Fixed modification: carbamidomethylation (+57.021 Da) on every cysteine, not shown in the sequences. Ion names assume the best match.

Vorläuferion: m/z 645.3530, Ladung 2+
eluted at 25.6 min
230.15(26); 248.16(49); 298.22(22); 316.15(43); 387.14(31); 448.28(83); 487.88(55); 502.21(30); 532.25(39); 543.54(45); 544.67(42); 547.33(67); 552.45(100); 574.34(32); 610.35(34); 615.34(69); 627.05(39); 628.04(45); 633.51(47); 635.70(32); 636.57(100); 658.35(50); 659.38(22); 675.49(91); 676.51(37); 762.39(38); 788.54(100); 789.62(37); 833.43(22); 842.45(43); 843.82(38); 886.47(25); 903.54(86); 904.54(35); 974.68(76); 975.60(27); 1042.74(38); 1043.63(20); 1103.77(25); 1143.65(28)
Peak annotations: {"248.16": "y(2)", "448.28": "y(4)", "547.33": "y(5)", "675.49": "y(6)", "788.54": "y(7)", "903.54": "y(8)", "974.68": "y(9)", "487.88": "y(9)^2", "1103.77": "y(10)", "552.45": "y(10)^2", "316.15": "b(3)", "387.14": "b(4)", "502.21": "b(5)", "615.34": "b(6)", "842.45": "b(8)", "1143.65": "b(11)", "230.15": "y(2)-H2O", "886.47": "y(8)-NH3", "298.22": "b(3)-H2O", "636.57": "precursor-H2O^2", "676.51": "y(6) iso1", "789.62": "y(7) iso1", "904.54": "y(8) iso1", "975.60": "y(9) iso1"}
Match: GEEADIKVTVTK
Est. probability: 0.99
Modifications: none
Elemental formula: C55H96N14O21
Calculated monoisotopic mass: 1288.6874 Da
Error: +3.1 ppm
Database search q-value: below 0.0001
Neutral mass: 1288.691 Da
Order not shown by the fragments: G1-E2, T9-V10

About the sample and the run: Species: Cutibacterium granulosum DSM 20700. The peptides come from proteins digested with trypsin. Mass spectrometer Orbitrap Fusion Lumos, fragmentation CID. The fragment scans are low resolution (about ±0.5 m/z).